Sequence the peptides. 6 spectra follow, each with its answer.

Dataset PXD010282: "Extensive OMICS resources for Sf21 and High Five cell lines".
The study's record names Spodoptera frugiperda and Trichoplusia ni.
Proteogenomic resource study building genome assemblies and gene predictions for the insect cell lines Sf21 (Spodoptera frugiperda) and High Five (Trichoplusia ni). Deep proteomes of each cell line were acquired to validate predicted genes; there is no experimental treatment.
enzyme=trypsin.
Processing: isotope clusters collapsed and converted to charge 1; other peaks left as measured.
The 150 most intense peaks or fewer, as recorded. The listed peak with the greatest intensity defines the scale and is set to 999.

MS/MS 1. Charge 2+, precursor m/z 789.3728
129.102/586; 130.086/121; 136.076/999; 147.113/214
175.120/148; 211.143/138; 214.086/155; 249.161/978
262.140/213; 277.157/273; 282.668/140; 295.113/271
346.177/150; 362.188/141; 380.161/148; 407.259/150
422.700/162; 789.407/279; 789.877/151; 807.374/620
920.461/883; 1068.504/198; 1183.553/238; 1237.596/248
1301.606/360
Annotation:
147.11 y1 +K
262.14 y2 +D
807.37 y7
920.46 y8 +I
1301.61 y11 +SFM[Oxidation]
277.16 b2 +LY
129.10 y1-18
130.09 y1-17
1237.60 y11-64
346.18 b3-18
249.16 a2
295.11 internal-FM[Oxidation]
136.08 imm Y
Leading candidate: LYSFM[Oxidation]ITDETVDK - high, 90%
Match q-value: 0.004; Organism: Trichoplusia ni; Neutral mass: 1576.731 Da

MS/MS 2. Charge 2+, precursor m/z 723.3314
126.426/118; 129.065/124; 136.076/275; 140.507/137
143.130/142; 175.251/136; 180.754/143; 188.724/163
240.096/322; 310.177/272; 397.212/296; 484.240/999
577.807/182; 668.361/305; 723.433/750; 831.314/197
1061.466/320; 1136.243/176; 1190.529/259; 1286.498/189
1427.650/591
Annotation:
310.18 y2 +YK
397.21 y3 +S
484.24 y4 +S
668.36 y6 +AI
1061.47 y9 +DDY
240.10 b2-17
136.08 imm Y
Leading candidate: QQQDDYAISSYK - high, 90%
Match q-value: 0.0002; Neutral mass: 1444.648 Da

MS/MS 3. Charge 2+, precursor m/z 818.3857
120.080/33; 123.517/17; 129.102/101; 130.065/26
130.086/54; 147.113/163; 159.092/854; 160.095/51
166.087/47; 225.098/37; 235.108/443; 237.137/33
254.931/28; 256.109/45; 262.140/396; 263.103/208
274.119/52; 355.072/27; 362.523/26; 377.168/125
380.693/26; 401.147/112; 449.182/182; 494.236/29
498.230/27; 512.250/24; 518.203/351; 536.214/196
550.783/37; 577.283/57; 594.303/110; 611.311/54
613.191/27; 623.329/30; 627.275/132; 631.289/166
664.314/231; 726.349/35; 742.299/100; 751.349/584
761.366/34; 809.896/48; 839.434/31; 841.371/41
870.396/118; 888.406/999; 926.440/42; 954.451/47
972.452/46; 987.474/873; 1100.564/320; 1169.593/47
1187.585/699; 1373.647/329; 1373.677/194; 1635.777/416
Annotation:
147.11 y1 +K
262.14 y2 +D
377.17 y3 +D
577.28 y5 +SL
664.31 y6 +S
751.35 y7 +S
888.41 y8 +H
987.47 y9 +V
494.24 y9(2+)
1100.56 y10 +I
550.78 y10(2+)
1187.59 y11 +S
594.30 y11(2+)
1373.68 y12 +W
263.10 b2 +DF
449.18 b3 +W
536.21 b4 +S
972.45 b8
129.10 y1-18
130.09 y1-17
870.40 y8-18
518.20 b4-18
631.29 b5-18
954.45 b8-18
235.11 a2
225.10 internal-HS
237.14 internal-VH
256.11 internal-WS-18
274.12 internal-WS
120.08 imm F
159.09 imm W
160.10 imm W isotope
Leading candidate: DFWSIVHSSSLDDK - very high, 99%
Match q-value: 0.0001; Organism: Trichoplusia ni; Neutral mass: 1634.757 Da

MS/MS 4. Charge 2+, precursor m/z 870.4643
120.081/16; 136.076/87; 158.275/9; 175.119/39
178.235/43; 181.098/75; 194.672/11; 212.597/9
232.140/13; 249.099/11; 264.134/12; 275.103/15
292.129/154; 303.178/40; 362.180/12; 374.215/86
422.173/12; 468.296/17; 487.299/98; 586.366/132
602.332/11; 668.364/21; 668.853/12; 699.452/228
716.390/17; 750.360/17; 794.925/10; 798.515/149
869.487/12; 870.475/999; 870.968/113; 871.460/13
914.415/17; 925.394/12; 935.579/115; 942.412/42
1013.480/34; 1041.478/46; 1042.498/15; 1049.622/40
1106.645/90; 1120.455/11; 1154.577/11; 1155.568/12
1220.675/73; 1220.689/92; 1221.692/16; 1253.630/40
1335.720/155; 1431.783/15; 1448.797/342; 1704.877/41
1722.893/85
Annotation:
175.12 y1 +R
232.14 y2 +G
303.18 y3 +A
374.22 y4 +A
487.30 y5 +L
586.37 y6 +V
699.45 y7 +I
798.52 y8 +V
935.58 y9 +H
468.30 y9(2+)
1049.62 y10 +N
1106.65 y11 +G
1220.69 y12 +N
1335.72 y13 +D
668.36 y13(2+)
1448.80 y14 +L
292.13 b2 +YQ
942.41 b8
1041.48 b9 +V
1253.63 b11 +IV
602.33 y12-17(2+)
1431.78 y14-17
716.39 y14-17(2+)
275.10 b2-17
264.13 a2
914.42 a8
1013.48 a9
136.08 imm Y
1221.69 y12 isotope
Leading candidate: YQLDNGNHVIVLAAGR - very high, 99%
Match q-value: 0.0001; Organism: Trichoplusia ni; Neutral mass: 1738.914 Da

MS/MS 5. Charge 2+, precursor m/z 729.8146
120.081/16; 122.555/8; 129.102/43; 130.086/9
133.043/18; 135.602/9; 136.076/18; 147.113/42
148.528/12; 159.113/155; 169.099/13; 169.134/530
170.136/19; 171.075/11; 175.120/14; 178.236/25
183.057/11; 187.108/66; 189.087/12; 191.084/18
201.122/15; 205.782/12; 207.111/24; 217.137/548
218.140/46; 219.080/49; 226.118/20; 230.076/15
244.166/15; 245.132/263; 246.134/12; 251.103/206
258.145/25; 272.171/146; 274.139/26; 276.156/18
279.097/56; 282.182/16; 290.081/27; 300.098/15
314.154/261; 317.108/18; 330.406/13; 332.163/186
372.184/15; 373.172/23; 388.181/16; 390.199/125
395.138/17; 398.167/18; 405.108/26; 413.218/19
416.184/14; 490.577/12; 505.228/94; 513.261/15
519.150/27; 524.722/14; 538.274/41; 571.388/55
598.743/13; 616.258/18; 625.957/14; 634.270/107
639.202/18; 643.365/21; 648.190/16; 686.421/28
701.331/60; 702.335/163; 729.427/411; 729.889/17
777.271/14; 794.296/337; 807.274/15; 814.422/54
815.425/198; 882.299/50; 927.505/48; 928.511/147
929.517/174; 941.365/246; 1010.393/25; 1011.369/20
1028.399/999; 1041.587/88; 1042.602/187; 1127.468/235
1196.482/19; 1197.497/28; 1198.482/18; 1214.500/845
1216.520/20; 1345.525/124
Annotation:
147.11 y1 +K
276.16 y2 +E
390.20 y3 +N
505.23 y4 +D
634.27 y5 +E
794.30 y6 +C[Carbamidomethyl]
941.37 y7 +F
1028.40 y8 +S
1127.47 y9 +V
1214.50 y10 +S
245.13 b2 +LM
332.16 b3 +S
129.10 y1-18
130.09 y1-17
258.15 y2-18
372.18 y3-18
373.17 y3-17
616.26 y5-18
777.27 y6-17
1010.39 y8-18
1011.37 y8-17
1196.48 y10-18
598.74 y10-18(2+)
314.15 b3-18
413.22 b4-18
217.14 a2
159.11 internal-SV-28
169.10 internal-SV-18
187.11 internal-SV
191.08 internal-MS-28
219.08 internal-MS
230.08 internal-DN
274.14 internal-SVS
290.08 internal-C[Carbamidomethyl]E
395.14 internal-SFC[Carbamidomethyl]
405.11 internal-C[Carbamidomethyl]ED
519.15 internal-C[Carbamidomethyl]EDN
120.08 imm F
133.04 imm C(cam)
218.14 a2 isotope
246.13 b2 isotope
Leading candidate: LMSVSFC[Carbamidomethyl]EDNEK - very high, 99%
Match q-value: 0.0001; Neutral mass: 1457.615 Da

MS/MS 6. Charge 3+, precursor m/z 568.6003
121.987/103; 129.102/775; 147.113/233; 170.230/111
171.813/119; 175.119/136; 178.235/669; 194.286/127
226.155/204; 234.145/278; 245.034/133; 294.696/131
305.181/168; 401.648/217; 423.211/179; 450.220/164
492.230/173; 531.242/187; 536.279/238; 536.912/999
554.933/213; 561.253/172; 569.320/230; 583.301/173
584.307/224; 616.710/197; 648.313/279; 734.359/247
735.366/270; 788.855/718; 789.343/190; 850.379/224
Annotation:
147.11 y1 +K
450.22 y4 +TSD
850.38 y8
561.25 y11(2+) +PSS
226.16 b2 +KP
583.30 b5 +GYH
129.10 y1-18
Leading candidate: KPGYHPSSPSTDTSDK - high, 90%
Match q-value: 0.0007; Organism: Trichoplusia ni; Neutral mass: 1702.779 Da